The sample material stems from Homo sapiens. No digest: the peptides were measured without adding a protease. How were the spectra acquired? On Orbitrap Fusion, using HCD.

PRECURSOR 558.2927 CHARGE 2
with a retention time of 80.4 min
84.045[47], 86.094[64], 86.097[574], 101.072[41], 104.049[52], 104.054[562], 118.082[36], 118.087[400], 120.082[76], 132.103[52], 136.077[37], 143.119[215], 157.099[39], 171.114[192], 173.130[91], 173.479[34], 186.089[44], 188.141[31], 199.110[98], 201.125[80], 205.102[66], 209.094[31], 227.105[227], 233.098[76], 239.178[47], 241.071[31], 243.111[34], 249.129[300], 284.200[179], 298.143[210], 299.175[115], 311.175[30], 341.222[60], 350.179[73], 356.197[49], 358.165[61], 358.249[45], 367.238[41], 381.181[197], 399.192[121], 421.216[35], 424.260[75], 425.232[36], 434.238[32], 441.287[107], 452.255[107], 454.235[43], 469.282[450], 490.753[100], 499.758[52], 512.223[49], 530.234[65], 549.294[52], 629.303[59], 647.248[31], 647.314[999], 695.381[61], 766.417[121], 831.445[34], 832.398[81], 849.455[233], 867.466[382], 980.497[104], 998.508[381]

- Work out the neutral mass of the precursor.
  The expression (m/z − 1.00728) × 2 evaluates to 1114.571 Da.

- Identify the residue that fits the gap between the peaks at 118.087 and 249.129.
  The interval measures 131.042 and matches methionine (M), residue mass 131.040.

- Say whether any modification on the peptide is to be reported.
  No modifications to list.

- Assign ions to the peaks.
  118.087,y1
249.129,y2
350.179,y3
421.216,y4
647.314,y6
832.398,y8
171.114,b2
284.200,b3
341.222,b4
469.282,b5
695.381,b7
766.417,b8
867.466,b9
998.508,b10
629.303,y6-H2O
452.255,b5-NH3
849.455,b9-H2O
980.497,b10-H2O
143.119,a2
441.287,a5
549.294,precursor-H2O(2+)
186.089,GQ internal
199.110,PE-CO internal
205.102,TM-CO internal
209.094,PE-H2O internal
227.105,PE internal
233.098,TM internal
298.143,PEA internal
299.175,LGQ internal
399.192,PEAT internal
530.234,PEATM internal
84.045,immonium E-H2O
86.097,immonium L/I
101.072,immonium Q
104.054,immonium M

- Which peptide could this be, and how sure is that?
  GLLGQPEATMV
Conf.: 99%
Other possibilities: nothing close

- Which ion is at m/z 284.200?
  m/z 284.200 = b3; the first 3 residues (GLL), charge 1+.

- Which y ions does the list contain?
  y1, y2, y3, y4, y6 and y8.

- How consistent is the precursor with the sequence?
  The error is +1.4 ppm, given a calculated m/z of 558.2919.